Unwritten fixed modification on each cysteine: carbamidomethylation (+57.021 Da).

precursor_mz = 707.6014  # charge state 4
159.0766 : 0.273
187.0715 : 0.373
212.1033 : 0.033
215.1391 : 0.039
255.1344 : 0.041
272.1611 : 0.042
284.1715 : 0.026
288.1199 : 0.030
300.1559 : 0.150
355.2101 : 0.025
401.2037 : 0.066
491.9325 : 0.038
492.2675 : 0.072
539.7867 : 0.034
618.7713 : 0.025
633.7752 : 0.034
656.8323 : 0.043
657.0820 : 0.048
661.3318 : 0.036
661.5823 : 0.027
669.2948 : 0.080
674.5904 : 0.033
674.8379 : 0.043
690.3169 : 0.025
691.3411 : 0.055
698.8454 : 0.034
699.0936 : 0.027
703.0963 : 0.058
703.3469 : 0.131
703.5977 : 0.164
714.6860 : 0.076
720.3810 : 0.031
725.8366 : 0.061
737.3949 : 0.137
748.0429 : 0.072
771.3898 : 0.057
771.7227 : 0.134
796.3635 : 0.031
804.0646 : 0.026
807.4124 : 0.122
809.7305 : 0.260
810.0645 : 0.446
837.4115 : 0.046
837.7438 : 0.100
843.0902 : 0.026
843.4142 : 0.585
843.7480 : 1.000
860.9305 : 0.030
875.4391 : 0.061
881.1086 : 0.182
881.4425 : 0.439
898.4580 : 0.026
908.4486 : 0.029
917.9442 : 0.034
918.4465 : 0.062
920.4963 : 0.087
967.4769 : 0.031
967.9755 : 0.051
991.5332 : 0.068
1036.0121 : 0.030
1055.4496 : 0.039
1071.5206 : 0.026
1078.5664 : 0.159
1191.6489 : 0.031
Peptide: DALTN[Deamidated]AVAHVDDMPNALSALSDLHAHK
How sure: 55%
Lower-ranked matches: DALTNAVAHVDDMPNALSALSDLHAHK at M+1 (confidence 45%)
Protein's organism: Homo sapiens | Measured neutral mass: 2826.376 Da
Assignments, assuming the first: [(159.0766, "a2"), (187.0715, "b2"), (212.1033, "int PN"), (215.1391, "int LT"), (272.1611, "a3"), (284.1715, "y2"), (288.1199, "int TN[Deamidated]A"), (300.1559, "b3"), (355.2101, "y3"), (401.2037, "b4"), (491.9325, "y14+++"), (492.2675, "y4"), (539.7867, "y10++"), (669.2948, "b13-NH3++"), (703.0963, "parent-H2O++++"), (703.3469, "parent-NH3++++"), (703.5977, "parent-NH3++++ isotope"), (714.6860, "y20+++"), (720.3810, "y6"), (737.3949, "y14++"), (771.3898, "y22+++"), (771.7227, "y22+++ isotope"), (807.4124, "y7"), (809.7305, "y23+++"), (810.0645, "y23+++ isotope"), (843.4142, "y24+++"), (843.7480, "y24+++ isotope"), (881.1086, "y25+++"), (881.4425, "y25+++ isotope"), (917.9442, "y17++"), (918.4465, "y17++ isotope"), (920.4963, "y8"), (967.4769, "y18++"), (967.9755, "y18++ isotope"), (991.5332, "y9"), (1036.0121, "y19++"), (1071.5206, "y20++"), (1078.5664, "y10"), (1191.6489, "y11")]

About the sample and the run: The sample analysed here came from Homo sapiens. Recorded for this sample: clinical group: histologically normal; time: adult; material: kidney; extract: basic reversed-phase peptide fractionation; method: basic reversed-phase fractionation, LTQ Orbitrap Velos; fraction: 13. Fragmentation type: HCD.